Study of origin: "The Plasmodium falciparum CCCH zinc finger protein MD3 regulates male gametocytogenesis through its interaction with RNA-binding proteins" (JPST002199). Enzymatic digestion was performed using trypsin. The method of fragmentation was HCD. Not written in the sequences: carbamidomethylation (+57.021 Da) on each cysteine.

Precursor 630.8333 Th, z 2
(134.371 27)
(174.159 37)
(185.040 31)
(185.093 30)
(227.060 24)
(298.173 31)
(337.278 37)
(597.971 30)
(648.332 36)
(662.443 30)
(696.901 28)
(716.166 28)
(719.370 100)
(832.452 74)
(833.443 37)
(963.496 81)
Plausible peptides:
1. SPIMIATDVASR - fairly high
Modified residues: none
Mass error: -1.8 ppm
Backbone bonds with an ion: 5 of 11
Precursor neutral mass: 1259.652 Da
Order taken from the database: S1-P2, T7-R12
Assigned peaks: 648.332: y6, 719.370: y7, 832.452: y8, 963.496: y9, 185.093: b2, 298.173: b3